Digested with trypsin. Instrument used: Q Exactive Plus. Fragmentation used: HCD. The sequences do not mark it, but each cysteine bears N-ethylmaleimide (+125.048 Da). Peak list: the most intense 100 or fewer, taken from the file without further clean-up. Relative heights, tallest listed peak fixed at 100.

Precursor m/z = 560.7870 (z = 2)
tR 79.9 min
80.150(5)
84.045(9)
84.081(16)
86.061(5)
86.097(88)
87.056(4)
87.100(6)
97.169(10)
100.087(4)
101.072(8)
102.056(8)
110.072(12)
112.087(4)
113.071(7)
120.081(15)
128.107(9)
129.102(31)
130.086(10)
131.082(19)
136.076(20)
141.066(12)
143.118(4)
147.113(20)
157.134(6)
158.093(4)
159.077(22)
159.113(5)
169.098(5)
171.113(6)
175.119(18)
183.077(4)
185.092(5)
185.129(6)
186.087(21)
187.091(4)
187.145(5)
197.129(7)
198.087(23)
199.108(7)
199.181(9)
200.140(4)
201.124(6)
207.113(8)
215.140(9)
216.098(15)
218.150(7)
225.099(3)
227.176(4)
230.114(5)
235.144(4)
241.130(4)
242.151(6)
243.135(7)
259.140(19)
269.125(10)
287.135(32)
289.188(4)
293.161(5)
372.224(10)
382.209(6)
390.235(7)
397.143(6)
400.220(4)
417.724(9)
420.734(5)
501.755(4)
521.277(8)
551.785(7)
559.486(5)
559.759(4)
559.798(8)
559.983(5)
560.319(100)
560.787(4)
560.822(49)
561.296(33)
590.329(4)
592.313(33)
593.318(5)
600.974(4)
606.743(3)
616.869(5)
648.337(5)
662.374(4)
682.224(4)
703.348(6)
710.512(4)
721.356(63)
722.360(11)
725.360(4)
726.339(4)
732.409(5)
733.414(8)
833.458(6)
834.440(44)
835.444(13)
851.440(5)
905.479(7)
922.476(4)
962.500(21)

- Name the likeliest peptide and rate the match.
  - GTGAIEAMTAAK (prob. 0.99)

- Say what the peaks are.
  147.113 = y1, 218.150 = y2, 289.188 = y3, 390.235 = y4, 521.277 = y5, 592.313 = y6, 721.356 = y7, 834.440 = y8, 417.724 = y8++, 905.479 = y9, 962.500 = y10, 159.077 = b2, 216.098 = b3, 287.135 = b4, 400.220 = b5, 129.102 = y1-H2O, 130.086 = y1-NH3, 200.140 = y2-H2O, 201.124 = y2-NH3, 372.224 = y4-H2O, 703.348 = y7-H2O, 141.066 = b2-H2O, 198.087 = b3-H2O, 269.125 = b4-H2O, 382.209 = b5-H2O, 131.082 = a2, 259.140 = a4, 551.785 = p-H2O++, 560.787 = p++, 157.134 = internal AI-CO, 185.129 = internal AI, 215.140 = internal IE-CO, 230.114 = internal TGA, 242.151 = internal GAI, 243.135 = internal IE, 84.045 = imm E-H2O, 84.081 = imm K-NH3, 86.097 = imm L/I, 102.056 = imm E, 87.100 = imm L/I M+1, 593.318 = y6 M+1, 722.360 = y7 M+1, 835.444 = y8 M+1

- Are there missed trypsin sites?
  No.